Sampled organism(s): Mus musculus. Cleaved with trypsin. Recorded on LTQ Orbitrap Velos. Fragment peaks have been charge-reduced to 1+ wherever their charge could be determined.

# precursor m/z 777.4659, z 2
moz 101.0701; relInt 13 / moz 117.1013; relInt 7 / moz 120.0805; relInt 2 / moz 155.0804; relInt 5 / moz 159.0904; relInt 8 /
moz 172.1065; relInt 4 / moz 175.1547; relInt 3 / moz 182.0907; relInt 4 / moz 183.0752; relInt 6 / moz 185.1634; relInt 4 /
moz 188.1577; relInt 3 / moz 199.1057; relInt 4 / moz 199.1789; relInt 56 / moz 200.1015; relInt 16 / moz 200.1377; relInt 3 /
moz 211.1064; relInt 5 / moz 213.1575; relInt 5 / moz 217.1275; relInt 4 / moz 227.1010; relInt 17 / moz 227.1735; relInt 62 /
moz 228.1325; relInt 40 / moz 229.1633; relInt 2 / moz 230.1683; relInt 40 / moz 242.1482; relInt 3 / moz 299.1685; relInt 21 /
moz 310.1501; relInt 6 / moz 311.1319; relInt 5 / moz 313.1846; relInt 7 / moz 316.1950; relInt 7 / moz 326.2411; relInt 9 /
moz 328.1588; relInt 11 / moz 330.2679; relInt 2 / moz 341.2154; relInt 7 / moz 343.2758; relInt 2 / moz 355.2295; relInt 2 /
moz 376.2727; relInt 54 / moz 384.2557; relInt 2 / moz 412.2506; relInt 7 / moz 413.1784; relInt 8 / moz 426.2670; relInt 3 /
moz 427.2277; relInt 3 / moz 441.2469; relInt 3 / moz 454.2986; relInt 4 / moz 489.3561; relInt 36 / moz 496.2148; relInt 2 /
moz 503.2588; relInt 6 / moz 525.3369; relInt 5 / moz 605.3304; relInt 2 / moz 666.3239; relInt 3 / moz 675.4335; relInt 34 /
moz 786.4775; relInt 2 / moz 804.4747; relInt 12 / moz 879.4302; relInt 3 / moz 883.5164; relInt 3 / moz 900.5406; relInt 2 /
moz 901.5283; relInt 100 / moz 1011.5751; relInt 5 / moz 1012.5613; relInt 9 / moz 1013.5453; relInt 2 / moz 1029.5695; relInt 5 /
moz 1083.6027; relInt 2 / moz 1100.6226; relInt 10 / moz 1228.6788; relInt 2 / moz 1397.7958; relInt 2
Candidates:
1. IIVQAQPEWLK[TMT6plex]	confident, 99%
Monoisotopic mass: 1552.9180 Da
Matched intensity: 85%
Bonds covered: 9 of 10
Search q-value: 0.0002
Taxon: Mus musculus
Observed mass: 1552.917 Da
Residues whose order the peaks leave open: none
Fragment matches: {"imm. Q": 101.0701, "imm. W": 159.0904, "QA-CO internal": 172.1065, "IV-CO internal": 185.1634, "PE-CO internal": 199.1057, "a2+": 199.1789, "QA internal": 200.1015, "VQ-CO internal": 200.1377, "IV internal": 213.1575, "PE internal": 227.1010, "b2+": 227.1735, "VQ internal": 228.1325, "tag ion": 230.1683, "VQA internal": 299.1685, "b3+": 326.2411, "QAQ internal": 328.1588, "IVQ internal": 341.2154, "y1+": 376.2727, "IVQA internal": 412.2506, "PEW internal": 413.1784, "VQAQ internal": 427.2277, "b4+": 454.2986, "y2+": 489.3561, "b5+": 525.3369, "y3+": 675.4335, "y4+": 804.4747, "y5-H2O+": 883.5164, "y5+": 901.5283, "y6-H2O+": 1011.5751, "y6-NH3+": 1012.5613, "y7-NH3+": 1083.6027, "y7+": 1100.6226, "y8+": 1228.6788}